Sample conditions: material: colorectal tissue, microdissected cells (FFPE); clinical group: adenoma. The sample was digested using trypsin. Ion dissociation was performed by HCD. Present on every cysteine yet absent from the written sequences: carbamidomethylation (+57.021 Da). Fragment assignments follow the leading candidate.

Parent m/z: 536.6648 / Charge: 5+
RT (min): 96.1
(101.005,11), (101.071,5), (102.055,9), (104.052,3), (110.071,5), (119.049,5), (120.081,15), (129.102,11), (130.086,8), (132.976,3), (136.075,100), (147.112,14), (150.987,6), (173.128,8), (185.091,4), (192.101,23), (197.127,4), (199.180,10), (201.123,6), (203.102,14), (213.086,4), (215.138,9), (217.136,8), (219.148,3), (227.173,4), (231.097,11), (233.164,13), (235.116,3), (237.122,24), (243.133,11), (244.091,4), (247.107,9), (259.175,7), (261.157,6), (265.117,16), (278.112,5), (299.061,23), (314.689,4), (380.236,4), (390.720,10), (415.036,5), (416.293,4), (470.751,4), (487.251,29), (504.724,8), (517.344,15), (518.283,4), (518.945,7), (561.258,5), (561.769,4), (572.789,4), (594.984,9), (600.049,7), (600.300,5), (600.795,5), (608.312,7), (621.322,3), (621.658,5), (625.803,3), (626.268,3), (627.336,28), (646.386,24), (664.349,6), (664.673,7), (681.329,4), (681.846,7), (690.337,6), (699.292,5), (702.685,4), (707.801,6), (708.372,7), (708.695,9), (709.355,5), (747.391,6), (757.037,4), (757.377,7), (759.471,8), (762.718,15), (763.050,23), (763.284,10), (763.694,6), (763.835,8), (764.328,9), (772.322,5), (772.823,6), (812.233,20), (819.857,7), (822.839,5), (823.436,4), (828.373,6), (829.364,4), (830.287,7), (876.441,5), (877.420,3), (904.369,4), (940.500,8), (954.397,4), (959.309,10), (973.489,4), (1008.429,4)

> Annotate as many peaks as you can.
m/z 147.112: y1 +K
m/z 416.293: y3 +LR
m/z 517.344: y4 +T
m/z 259.175: y4^2+
m/z 646.386: y5 +E
m/z 759.471: y6 +I
m/z 380.236: y6^2+
m/z 823.436: y14^2+
m/z 594.984: y15^3+ +H
m/z 940.500: y16^2+ +P
m/z 627.336: y16^3+
m/z 708.372: y18^3+ +NE
m/z 762.718: y19^3+ +Y
m/z 265.117: b2 +YT
m/z 904.369: b15^2+
m/z 129.102: y1-H2O
m/z 130.086: y1-NH3
m/z 314.689: y5-H2O^2+
m/z 247.107: b2-H2O
m/z 237.122: a2
m/z 102.055: Imm-E
m/z 110.071: Imm-H
m/z 136.075: Imm-Y
m/z 763.050: y19^3+ M+1

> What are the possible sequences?
  YTEYNEPHESRTNADIIETLRK: 0.99

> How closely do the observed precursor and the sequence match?
The computed m/z is 536.6660; the error is therefore -2.2 ppm.

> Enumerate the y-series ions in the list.
y1, y3, y4, y5, y6, y14, y15, y16, y18 and y19.